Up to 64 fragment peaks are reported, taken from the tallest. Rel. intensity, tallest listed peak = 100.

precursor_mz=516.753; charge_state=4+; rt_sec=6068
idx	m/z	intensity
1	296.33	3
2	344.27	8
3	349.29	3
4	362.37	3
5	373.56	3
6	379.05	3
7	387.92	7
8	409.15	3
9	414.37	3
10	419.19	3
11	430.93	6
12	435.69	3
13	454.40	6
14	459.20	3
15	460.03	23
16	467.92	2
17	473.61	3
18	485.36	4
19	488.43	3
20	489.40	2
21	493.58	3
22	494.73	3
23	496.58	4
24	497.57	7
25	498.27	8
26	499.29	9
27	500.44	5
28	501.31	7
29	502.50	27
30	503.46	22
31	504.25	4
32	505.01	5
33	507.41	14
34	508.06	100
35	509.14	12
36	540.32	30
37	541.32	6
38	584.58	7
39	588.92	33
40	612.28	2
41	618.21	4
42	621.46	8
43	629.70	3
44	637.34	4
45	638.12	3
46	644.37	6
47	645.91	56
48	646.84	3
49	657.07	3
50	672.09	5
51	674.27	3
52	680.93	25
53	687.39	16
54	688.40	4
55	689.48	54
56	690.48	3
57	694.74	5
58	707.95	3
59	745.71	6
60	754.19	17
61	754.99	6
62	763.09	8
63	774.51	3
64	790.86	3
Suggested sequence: [Carbamidomethyl]-HTPFFSNYRPQFYFR
Conf.: medium
Lower-ranked matches: H[Carbamidomethyl]TPFFSNYRPQFYFR (very low)
Peak labels (top candidate): 344.27 (b5++) | 460.03 (y10+++) | 485.36 (y3) | 507.41 (y7++) | 540.32 (b4) | 541.32 (b4 M+1) | 588.92 (y8++) | 645.91 (y9++) | 687.39 (b5) | 688.40 (b5 M+1) | 689.48 (y10++)

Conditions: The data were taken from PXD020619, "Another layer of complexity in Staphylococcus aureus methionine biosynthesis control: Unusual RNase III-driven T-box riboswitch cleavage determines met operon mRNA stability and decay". The sample analysed here came from Staphylococcus aureus subsp. aureus str. Newman. The digestion used trypsin. Fragment ions were generated by CID. Expect fragment mass errors of up to 0.5 m/z.